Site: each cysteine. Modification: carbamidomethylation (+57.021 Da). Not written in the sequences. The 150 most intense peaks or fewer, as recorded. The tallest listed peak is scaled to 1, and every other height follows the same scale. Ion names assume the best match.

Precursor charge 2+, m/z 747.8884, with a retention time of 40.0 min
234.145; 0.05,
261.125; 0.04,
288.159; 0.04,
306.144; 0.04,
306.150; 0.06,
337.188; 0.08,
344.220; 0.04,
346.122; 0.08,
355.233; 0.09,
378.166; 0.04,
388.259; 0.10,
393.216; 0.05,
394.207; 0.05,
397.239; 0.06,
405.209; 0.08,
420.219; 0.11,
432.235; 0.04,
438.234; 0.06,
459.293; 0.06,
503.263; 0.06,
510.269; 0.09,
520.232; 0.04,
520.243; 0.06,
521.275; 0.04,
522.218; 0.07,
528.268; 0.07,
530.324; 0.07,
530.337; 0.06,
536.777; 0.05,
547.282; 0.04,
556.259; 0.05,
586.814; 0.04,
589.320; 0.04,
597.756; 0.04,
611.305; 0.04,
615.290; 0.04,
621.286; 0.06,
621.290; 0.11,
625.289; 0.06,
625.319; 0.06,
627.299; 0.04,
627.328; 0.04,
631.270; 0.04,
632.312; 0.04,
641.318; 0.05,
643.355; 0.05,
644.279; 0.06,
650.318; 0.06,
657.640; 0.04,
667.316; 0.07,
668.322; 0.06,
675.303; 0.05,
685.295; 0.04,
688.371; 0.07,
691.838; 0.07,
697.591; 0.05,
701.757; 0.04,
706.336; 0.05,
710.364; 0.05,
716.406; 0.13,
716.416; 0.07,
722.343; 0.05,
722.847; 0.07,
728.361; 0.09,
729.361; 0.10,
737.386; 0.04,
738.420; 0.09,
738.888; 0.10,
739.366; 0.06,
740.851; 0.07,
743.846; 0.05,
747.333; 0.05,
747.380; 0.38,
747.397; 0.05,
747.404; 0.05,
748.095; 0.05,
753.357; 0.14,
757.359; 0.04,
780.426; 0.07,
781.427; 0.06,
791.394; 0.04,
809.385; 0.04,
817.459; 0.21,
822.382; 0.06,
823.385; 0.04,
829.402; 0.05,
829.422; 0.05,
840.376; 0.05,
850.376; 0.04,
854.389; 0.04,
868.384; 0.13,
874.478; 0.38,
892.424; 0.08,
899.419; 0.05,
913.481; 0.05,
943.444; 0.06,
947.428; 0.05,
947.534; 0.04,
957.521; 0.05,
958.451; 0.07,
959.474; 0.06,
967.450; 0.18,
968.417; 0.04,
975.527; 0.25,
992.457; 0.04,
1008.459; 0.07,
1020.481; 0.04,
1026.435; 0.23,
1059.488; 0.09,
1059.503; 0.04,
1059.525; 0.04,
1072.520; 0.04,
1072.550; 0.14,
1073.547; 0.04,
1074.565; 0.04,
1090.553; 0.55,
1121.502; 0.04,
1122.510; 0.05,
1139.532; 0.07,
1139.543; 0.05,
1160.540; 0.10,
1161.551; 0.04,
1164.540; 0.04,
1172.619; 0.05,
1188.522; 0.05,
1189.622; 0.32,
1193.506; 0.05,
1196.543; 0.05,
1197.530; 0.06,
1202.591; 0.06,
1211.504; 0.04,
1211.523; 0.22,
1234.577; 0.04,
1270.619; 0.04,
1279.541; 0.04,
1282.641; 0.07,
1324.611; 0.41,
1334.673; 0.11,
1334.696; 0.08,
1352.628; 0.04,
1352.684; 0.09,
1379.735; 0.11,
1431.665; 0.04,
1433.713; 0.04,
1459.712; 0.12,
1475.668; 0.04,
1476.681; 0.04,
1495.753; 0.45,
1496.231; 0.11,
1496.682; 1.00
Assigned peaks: [(388.26, "y4"), (459.29, "y5 +A"), (530.32, "y6 +A"), (716.41, "y7 +W"), (817.46, "y8 +T"), (874.48, "y9 +G"), (975.53, "y10 +T"), (1090.55, "y11 +D"), (1189.62, "y12 +V"), (1352.68, "y13 +Y"), (306.15, "b3 +AAY"), (405.21, "b4 +V"), (520.24, "b5 +D"), (621.29, "b6 +T"), (1164.54, "b12"), (957.52, "y10-H2O"), (1072.55, "y11-H2O"), (536.78, "y11-H2O^2+"), (1334.67, "y13-H2O"), (947.43, "b9-H2O"), (738.89, "precursor-H2O^2+"), (739.37, "precursor-NH3^2+"), (378.17, "int. YVD"), (1073.55, "y11-H2O iso1")]
Candidate: AAYVDTGTWAAGAIK [99%]
Modifications: none; Calculated monoisotopic mass: 1493.7514 Da; Error: +7.2 ppm; Bonds covered: 11 of 14; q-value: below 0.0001; Measured neutral mass: 1493.762 Da; Stretches of unproven order: A13-K15

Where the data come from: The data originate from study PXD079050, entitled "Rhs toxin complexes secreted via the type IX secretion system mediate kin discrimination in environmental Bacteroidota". The biological source of the sample is Chryseobacterium nematophagum. Sample details: material: culture supernatant (secreted proteins); time: overnight culture; extract: TCA precipitation. Digestion was done with trypsin. The experiment used timsTOF HT as its mass spectrometer.